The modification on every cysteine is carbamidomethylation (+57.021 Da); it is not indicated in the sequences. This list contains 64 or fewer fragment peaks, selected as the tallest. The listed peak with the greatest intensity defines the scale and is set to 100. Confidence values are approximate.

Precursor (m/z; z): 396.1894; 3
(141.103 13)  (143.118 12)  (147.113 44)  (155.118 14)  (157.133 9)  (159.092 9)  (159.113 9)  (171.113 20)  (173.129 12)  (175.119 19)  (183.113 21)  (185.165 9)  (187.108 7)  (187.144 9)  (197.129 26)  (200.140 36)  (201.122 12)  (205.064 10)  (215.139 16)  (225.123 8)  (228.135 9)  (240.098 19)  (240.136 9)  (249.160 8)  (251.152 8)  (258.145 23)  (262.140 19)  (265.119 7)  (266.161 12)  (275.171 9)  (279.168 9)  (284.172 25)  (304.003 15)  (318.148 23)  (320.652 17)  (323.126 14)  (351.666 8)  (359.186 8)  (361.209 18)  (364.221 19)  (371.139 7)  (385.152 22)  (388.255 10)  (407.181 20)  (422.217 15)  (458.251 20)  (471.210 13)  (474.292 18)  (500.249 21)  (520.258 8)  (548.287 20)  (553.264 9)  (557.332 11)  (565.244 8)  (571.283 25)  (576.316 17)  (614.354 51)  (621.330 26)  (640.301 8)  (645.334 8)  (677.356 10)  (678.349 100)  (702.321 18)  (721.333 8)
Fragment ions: 147.11 [y1+], 284.17 [y2+], 500.25 [y4+], 571.28 [y5+], 702.32 [y6+], 351.67 [y6++], 228.14 [b2+], 266.16 [y2-H2O+], 407.18 [y7-NH3++], 471.21 [y8-H2O++], 200.14 [a2+]
Sequence: NIEQMATDHK (0.99)
Modifications: none
Elemental formula: C48H79N15O18S
Calculated monoisotopic mass: 1185.5448 Da
Error: +1.3 ppm
From protein: Thyroid hormone receptor interactor 11 (TRIP11, A0A3Q1MQ84)
Stretches of unproven order: N1-I2, E3-Q4, T7-D8
Probably co-isolated: LGM(ox)IVDK/2 at m/z 396.22, with 171.11 [b2+], 262.14 [y2+], 318.15 [b3+], 361.21 [y3+], 474.29 [y4+], 621.33 [y5+], 678.35 [y6+]

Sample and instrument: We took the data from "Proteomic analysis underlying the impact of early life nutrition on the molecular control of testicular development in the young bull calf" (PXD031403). Species sampled: Bos taurus. The sample: material: testes parenchyma. The proteins underwent trypsin digestion. Fragmentation by HCD; spectra measured on Q Exactive.